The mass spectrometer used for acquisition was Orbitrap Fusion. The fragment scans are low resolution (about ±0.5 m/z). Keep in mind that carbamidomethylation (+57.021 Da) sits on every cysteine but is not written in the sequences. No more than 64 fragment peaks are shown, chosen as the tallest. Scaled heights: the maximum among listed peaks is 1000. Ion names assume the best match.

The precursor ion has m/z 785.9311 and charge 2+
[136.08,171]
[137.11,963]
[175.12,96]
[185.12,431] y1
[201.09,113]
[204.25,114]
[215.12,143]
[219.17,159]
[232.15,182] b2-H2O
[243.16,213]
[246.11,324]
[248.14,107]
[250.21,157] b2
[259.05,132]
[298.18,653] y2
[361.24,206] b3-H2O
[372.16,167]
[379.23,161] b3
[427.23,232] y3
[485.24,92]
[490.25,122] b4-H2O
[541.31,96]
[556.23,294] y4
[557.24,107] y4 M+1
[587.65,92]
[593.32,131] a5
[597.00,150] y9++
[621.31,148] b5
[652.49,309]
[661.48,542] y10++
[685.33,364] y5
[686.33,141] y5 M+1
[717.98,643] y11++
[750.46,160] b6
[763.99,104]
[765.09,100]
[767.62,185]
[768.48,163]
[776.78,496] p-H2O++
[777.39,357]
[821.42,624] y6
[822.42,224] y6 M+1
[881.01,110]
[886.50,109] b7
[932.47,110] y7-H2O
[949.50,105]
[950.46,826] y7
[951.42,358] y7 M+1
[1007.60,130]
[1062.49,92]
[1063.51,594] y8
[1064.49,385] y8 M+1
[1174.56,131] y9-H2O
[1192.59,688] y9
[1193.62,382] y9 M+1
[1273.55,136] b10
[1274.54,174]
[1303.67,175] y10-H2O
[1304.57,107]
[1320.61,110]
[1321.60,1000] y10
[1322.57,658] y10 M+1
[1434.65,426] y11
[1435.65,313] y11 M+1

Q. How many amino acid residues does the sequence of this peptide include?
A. The peptide is 12 residues long.

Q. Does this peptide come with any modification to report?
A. Yes, specifically a heavy SILAC label on K1, a heavy SILAC label on K7 and a heavy SILAC label on R12.

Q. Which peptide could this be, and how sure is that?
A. K(+8.01)LEELEK(+8.01)EEELR(+10.01)
Assignment confidence: confident
Alternative assignments: none

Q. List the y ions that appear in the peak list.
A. y1, y2, y3, y4, y5, y6, y7, y8, y9, y10 and y11.

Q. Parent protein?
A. GTP-binding protein 4 (GTPBP4, Q9BZE4), residues 449 to 460.

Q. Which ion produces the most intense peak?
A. Peak at m/z 1321.60, assigned y10: the last 10 residues (EELEKEEELR), charge 1+.